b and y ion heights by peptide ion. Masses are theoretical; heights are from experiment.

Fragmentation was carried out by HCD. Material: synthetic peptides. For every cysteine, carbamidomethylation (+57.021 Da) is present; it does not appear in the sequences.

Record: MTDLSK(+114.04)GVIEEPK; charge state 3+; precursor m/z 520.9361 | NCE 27
147.113 5 y1
233.095 23 b2
244.166 52 y2
308.171 10 y5 2+
348.122 19 b3
357.705 3 y6 2+
373.208 12 y3
461.206 10 b4
502.251 37 y4
507.285 11 y8 2+
548.238 10 b5
550.801 29 y9 2+
607.343 21 y10 2+
615.335 100 y5
664.856 37 y11 2+
714.403 23 y6
715.380 56 y12 2+
771.425 81 y7
847.398 9 b7
946.466 11 b8
1013.563 7 y8
1100.595 14 y9

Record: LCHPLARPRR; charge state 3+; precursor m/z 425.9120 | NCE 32
175.119 43 y1
274.122 9 b2
384.751 4 y6 2+
411.181 7 b3
428.273 5 y3
433.278 100 y7 2+
501.807 63 y8 2+
551.309 1 b9 2+
581.822 32 y9 2+
865.548 1 y7

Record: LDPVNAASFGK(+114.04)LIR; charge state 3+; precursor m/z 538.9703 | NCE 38
175.119 57 y1
229.118 42 b2
288.203 30 y2
322.216 7 y4 2+
401.287 42 y3
467.777 6 y7 2+
538.814 7 y9 2+
539.282 43 b5
643.425 21 y4
700.446 100 y5
847.515 58 y6
934.547 80 y7
1005.584 59 y8
1076.621 30 y9
1190.664 57 y10
1289.732 12 y11

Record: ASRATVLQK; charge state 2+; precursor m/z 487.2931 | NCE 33
147.113 42 y1
159.076 2 b2
244.135 2 b5 2+
275.171 10 y2
293.669 2 b6 2+
315.178 5 b3
350.211 4 b7 2+
386.215 2 b4
388.255 6 y3
451.775 1 y8 2+
586.331 85 b6
659.409 3 y6
699.415 100 b7
827.473 34 b8

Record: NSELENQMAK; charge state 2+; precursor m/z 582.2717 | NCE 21
147.113 19 y1
202.082 86 b2
218.150 18 y2
331.125 51 b3
349.190 12 y3
417.213 3 y7 2+
444.209 23 b4
477.249 7 y4
481.734 8 y8 2+
525.250 26 y9 2+
591.292 39 y5
687.294 4 b6
720.334 86 y6
815.353 4 b7
833.419 100 y7
946.393 5 b8
962.461 77 y8
1017.431 7 b9
1049.493 9 y9